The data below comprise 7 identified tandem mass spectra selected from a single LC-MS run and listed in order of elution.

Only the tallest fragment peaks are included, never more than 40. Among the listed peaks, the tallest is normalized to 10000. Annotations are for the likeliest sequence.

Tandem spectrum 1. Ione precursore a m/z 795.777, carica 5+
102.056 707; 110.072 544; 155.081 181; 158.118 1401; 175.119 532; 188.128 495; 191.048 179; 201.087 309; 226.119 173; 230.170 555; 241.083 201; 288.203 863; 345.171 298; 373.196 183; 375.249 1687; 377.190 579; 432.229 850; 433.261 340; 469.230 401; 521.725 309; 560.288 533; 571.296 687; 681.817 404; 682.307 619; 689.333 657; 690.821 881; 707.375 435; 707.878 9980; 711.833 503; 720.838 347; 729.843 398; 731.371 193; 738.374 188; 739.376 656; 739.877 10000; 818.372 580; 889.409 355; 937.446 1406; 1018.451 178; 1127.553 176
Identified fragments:
- y1+ +R, 175.119
- y5+, 571.296
- y9+, 937.446
- y9++, 469.230
- b2+ +[TMT6plex]-SD, 432.229
- b3+ +Q, 560.288
- b4+ +E, 689.333
- b5+ +E, 818.372
- b6+ +A, 889.409
- b7+ +E, 1018.451
- immonium E, 102.056
- immonium H, 110.072
- intact tag, 230.170
Putative peptide: [TMT6plex]-SDQEEAEGPQAEEDK[TMT6plex]PDGQAHETVPGPDSHTAR at M+2
Confidence: 90%
Backbone bonds with an ion: 9 of 32
Protein: Rho guanine nucleotide exchange factor 10-like protein (Arhgef10l, A2AWP8)
Location: 1131-1163
Residues the ladder does not order: S1-D2, G8-V24, P25-D28, S29-A32

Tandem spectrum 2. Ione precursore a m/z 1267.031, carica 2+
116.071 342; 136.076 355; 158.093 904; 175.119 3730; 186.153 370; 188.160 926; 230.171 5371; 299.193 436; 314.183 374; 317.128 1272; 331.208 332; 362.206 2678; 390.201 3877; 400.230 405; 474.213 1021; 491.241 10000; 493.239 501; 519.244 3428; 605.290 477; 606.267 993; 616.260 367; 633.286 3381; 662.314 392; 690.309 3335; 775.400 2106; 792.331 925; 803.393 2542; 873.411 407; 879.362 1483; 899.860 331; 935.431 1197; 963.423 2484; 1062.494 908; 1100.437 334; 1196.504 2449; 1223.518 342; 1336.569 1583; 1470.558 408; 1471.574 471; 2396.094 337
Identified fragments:
- y1+ +R, 175.119
- y3+ +GV, 331.208
- y4+ +C[Carbamidomethyl], 491.241
- y5+ +D, 606.267
- y7+ +GE, 792.331
- y8+ +S, 879.362
- y11+ +PGY, 1196.504
- b1+ +[TMT6plex]-C[Carbamidomethyl], 390.201
- b2+ +E, 519.244
- b3+ +N, 633.286
- b4+ +G, 690.309
- b5+ +L, 803.393
- b6+ +C[Carbamidomethyl], 963.423
- b7+ +V, 1062.494
- b9+ +C[Carbamidomethyl]N, 1336.569
- y1-NH3+, 158.093
- y3-NH3+, 314.183
- y4-NH3+, 474.213
- b3-NH3+, 616.260
- a1+, 362.206
- a3+, 605.290
- a4+, 662.314
- a5+, 775.400
- a6+, 935.431
- int(C[Carbamidomethyl]GV), 317.128
- immonium Y, 136.076
- intact tag, 230.171
Putative peptide: [TMT6plex]-C[Carbamidomethyl]ENGLC[Carbamidomethyl]VC[Carbamidomethyl]NPGYSGEDC[Carbamidomethyl]GVR at M+1
Confidence: 99%
Backbone bonds with an ion: 14 of 19
Residues the ladder does not order: C8-N9, P10-Y12, G14-E15, G18-V19

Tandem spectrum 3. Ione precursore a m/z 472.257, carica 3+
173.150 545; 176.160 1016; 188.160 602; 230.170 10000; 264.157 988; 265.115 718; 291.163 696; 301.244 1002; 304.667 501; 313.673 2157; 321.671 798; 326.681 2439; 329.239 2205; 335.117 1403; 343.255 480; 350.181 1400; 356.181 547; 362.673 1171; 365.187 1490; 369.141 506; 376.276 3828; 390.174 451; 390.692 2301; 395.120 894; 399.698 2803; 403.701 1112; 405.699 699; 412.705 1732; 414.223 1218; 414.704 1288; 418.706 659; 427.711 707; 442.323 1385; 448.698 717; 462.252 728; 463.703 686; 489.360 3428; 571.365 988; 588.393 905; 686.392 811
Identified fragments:
- y1+ +K[TMT6plex], 376.276
- y2+ +L, 489.360
- y3++ +D[Cation:Ca], 321.671
- y4++ +S, 365.187
- b1+ +[TMT6plex]-V, 329.239
- b2+ +L, 442.323
- b3+ +E, 571.365
- b4+ +D, 686.392
- y4-H2O++, 356.181
- a1+, 301.244
- intact tag, 230.170
Putative peptide: [TMT6plex]-VLEDSDLK[TMT6plex], carrying a calcium ion in place of two protons (+37.947 Da) at an undetermined site
Confidence: 90%
Protein: Endoplasmic reticulum chaperone BiP (Hspa5, P20029)
Location: 346-353

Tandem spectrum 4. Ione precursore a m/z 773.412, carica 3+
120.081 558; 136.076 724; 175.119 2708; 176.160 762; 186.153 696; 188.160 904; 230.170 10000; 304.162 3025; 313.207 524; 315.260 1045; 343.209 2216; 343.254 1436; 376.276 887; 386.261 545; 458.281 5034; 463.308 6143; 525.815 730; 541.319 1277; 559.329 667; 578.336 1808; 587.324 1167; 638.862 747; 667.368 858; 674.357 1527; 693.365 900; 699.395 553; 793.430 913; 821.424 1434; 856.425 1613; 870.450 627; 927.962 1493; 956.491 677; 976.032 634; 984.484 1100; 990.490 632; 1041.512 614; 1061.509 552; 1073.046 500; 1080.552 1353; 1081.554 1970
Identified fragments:
- y1+ +K[TMT6plex], 376.276
- y2+ +S, 463.308
- y3+ +D, 578.336
- y4+ +D, 693.365
- y5++ +K[TMT6plex], 525.815
- y7++ +PE, 638.862
- y8++ +G, 667.368
- b1+ +[TMT6plex]-L, 343.254
- b2+ +D, 458.281
- b3+ +E, 587.324
- b4+ +S, 674.357
- b5+ +F, 821.424
- b6+ +Y, 984.484
- b7+ +G, 1041.512
- b11++, 870.450
- b12++ +D, 927.962
- a1+, 315.260
- a3+, 559.329
- a5+, 793.430
- a6+, 956.491
- immonium F, 120.081
- immonium Y, 136.076
- intact tag, 230.170
Putative peptide: [TMT6plex]-LDESFYGPEK[TMT6plex]DDSK[TMT6plex] at M+1
Confidence: 99%
Backbone bonds with an ion: 12 of 13
Protein: Cardiomyopathy-associated protein 5 (Cmya5, Q70KF4)
Location: 2785-2798
Residues the ladder does not order: P8-E9

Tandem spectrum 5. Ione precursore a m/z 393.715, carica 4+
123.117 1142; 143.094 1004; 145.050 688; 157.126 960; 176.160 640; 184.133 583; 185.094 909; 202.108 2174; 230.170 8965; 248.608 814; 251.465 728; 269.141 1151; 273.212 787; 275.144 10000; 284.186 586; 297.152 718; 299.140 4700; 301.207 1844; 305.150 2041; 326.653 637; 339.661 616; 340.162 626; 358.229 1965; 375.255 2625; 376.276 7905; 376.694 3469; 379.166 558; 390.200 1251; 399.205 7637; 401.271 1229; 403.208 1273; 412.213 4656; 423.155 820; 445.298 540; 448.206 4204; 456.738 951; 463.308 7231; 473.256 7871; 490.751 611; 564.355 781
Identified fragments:
- y1+ +K[TMT6plex], 376.276
- y2+ +S, 463.308
- y3+ +T, 564.355
- b1+ +[TMT6plex]-A, 301.207
- b2+ +G, 358.229
- y2-H2O+, 445.298
- a1+, 273.212
- int(D[Cation:Ca]LGV), 423.155
- intact tag, 230.170
Putative peptide: [TMT6plex]-AGDLGVDLTSK[TMT6plex] plus a calcium ion in place of two protons (+37.947 Da), site not determined
Confidence: 90%
Protein: Electron transfer flavoprotein subunit beta (Etfb, Q9DCW4)
Location: 211-221

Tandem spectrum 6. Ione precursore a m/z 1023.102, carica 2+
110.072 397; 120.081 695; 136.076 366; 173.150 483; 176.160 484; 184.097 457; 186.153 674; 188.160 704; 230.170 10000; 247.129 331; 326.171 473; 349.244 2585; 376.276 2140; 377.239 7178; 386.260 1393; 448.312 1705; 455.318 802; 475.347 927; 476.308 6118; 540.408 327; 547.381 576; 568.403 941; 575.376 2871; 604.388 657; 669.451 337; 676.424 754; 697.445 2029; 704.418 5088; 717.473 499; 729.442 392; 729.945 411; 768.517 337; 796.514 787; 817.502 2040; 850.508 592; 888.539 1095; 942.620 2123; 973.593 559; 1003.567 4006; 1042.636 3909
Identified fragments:
- y1+ +K[TMT6plex], 376.276
- y2+ +V, 475.347
- y3+ +E, 604.388
- y4+ +L, 717.473
- y6+ +PK[Succinyl], 1042.636
- b1+ +[TMT6plex]-F, 377.239
- b2+ +V, 476.308
- b3+ +V, 575.376
- b4+ +E, 704.418
- b5+ +L, 817.502
- b6+ +A, 888.539
- b7+ +D, 1003.567
- a1+, 349.244
- a2+, 448.312
- a3+, 547.381
- a4+, 676.424
- int(PK[Succinyl]), 326.171
- immonium F, 120.081
- intact tag, 230.170
Putative peptide: [TMT6plex]-FVVELADPK[Succinyl]LEVK[TMT6plex]
Confidence: 90%
Backbone bonds with an ion: 11 of 12
Protein: Myosin-binding protein C, slow-type (Mybpc1, A0A571BEN1)
Location: 259-271
Residues the ladder does not order: P8-K9

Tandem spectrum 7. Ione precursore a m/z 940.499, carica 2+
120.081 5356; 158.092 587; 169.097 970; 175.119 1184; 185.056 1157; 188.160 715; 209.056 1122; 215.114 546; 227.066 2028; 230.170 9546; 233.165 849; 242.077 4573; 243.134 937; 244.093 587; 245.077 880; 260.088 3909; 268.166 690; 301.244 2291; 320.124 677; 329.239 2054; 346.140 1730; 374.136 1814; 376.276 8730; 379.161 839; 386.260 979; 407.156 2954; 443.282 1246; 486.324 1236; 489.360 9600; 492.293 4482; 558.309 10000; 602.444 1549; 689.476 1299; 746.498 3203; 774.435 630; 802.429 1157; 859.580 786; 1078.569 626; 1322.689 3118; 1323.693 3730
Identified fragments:
- y1+ +R, 175.119
- y4+ +FLG, 492.293
- y10+, 1078.569
- y12+ +PF, 1322.689
- b1+ +[TMT6plex]-V, 329.239
- b2+ +G, 386.260
- b3+ +G, 443.282
- b4+ +D, 558.309
- b6+ +PF, 802.429
- y1-NH3+, 158.092
- y2-NH3+, 215.114
- a1+, 301.244
- a6+, 774.435
- int(PAV), 268.166
- int(FGD), 320.124
- immonium F, 120.081
- intact tag, 230.170
- y12+ iso1, 1323.693
Putative peptide: [TMT6plex]-VGGDPFPAVFGDFLGR
Confidence: 90%
Backbone bonds with an ion: 7 of 15
Protein: Filamin-C (Flnc, Q8VHX6)
Location: 2214-2229
Cleavage: one end was not made by the enzyme
Residues the ladder does not order: P5-F6, P7-D12, F13-G15

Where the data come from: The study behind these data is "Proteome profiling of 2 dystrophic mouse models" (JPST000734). This sample is of Mus musculus origin. Sample details: strain: C57BL/6 background; material: tibialis anterior muscle; health: mixed: healthy and Duchenne muscular dystrophy models; multiplexed genotypes: wild type, mdx, mdx52 (3 mice each); fraction: IEF fraction 21. Protease used: trypsin. MS instrument: Q Exactive | fragmentation: HCD.